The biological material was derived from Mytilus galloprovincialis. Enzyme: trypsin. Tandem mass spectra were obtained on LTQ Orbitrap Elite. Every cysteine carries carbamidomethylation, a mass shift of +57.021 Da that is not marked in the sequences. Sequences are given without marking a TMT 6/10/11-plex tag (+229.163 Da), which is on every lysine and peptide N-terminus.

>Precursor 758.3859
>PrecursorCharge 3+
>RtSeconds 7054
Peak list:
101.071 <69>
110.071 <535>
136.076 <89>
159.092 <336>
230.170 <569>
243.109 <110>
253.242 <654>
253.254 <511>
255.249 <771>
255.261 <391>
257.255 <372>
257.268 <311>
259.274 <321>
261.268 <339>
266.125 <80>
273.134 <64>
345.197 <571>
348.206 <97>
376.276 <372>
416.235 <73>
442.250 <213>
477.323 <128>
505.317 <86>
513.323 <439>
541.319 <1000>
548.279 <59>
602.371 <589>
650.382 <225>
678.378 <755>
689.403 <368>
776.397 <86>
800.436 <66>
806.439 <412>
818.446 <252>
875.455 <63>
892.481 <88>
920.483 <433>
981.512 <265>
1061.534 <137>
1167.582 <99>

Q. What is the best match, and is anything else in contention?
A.
1. DPVHQNWWYESPEK	99%

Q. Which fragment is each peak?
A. 101.07 [imm. Q]; 110.07 [imm. H]; 136.08 [imm. Y]; 159.09 [imm. W]; 230.17 [cleaved tag]; 243.11 [internal QN]; 266.13 [internal HQ]; 345.20 [b1]; 376.28 [y1]; 442.25 [b2]; 505.32 [y2]; 513.32 [a3]; 541.32 [b3]; 602.37 [y3]; 650.38 [a4]; 678.38 [b4]; 689.40 [y4]; 800.44 [y5-H2O]; 806.44 [b5]; 818.45 [y5]; 892.48 [a6]; 920.48 [b6]; 981.51 [y6]; 1167.58 [y7]

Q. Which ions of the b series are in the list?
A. b1, b2, b3, b4, b5 and b6.

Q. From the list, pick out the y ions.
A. y1, y2, y3, y4, y5, y6 and y7.

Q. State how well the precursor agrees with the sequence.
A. The calculated value is m/z 758.3846, and the resulting error is +1.8 ppm.

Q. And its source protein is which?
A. Uncharacterized protein (MGAL_10B064973, A0A8B6EXX4), residues 29 to 42.